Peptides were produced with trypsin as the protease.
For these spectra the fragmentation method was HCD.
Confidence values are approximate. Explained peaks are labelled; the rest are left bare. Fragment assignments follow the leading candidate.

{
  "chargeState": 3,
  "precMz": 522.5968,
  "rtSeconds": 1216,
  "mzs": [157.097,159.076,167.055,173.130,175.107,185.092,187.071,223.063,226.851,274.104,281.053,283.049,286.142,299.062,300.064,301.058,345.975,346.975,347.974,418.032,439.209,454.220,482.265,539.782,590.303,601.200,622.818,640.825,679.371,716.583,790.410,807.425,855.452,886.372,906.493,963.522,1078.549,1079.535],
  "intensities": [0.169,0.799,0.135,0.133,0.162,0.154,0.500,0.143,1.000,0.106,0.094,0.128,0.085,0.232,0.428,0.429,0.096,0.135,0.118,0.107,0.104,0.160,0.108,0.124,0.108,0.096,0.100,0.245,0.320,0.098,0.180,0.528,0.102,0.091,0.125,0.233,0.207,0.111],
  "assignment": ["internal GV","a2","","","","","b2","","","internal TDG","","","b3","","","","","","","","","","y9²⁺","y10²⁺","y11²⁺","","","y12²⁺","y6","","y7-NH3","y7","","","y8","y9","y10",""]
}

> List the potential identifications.
DAVTTDGVQTTRSSK
Posterior probability: 0.99
Other candidates: none

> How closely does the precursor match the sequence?
Theoretical m/z 522.5970; mass error -0.5 ppm.

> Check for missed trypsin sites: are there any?
Missed sites: 1, after R12.

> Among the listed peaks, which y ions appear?
y6, y7, y8, y9, y10, y11 and y12.

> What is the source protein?
Immmunoglobulin lambda light chain variable region (IGL, A0A0A1E6N5), residues 177 to 191; number of other genes with the same peptide: 2.